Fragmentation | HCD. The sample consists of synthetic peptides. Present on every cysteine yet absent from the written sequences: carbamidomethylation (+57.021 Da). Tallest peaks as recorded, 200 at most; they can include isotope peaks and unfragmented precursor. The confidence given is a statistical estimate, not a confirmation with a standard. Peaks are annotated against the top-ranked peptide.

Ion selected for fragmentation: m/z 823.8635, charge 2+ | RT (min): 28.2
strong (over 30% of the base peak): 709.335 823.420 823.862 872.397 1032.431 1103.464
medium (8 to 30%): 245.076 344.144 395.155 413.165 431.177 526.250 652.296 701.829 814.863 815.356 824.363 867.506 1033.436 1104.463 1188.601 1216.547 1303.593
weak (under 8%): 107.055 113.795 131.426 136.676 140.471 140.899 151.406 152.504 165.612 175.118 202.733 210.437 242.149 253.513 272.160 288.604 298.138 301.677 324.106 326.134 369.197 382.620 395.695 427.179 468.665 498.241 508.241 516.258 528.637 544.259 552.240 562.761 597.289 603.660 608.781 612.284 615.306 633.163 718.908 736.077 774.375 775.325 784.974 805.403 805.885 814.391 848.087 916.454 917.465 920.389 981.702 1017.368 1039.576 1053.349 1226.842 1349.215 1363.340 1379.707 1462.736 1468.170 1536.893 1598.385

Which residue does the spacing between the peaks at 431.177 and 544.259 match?
Gap of 113.082 observed, consistent with residue mass 113.084 for leucine or isoleucine (L/I).

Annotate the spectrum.
- y10, 1103.464
- y7, 709.335
- p(2+), 823.862
- y9, 1032.431
- y8, 872.397
- p(2+) M+1, 824.363
- b4-H2O, 413.165
- y12, 1303.593
- p-H2O(2+), 814.863
- y11, 1216.547
- y12(2+), 652.296
- b2, 245.076
- b5-H2O, 526.250
- b4, 431.177
- y13(2+), 701.829
- b3, 344.144
- y10 M+1, 1104.463
- y9 M+1, 1033.436
- internal SIA, 272.160
- y10(2+), 552.240
- b5, 544.259
- y11(2+), 608.781
- y3, 369.197
- y1, 175.118
- b6-H2O, 597.289
- b7, 775.325
- b3-H2O, 326.134
- y6, 612.284
- y4, 498.241
- b8-H2O, 920.389

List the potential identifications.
{"EDVSIACYPGGEGHR": "secure, 99%"}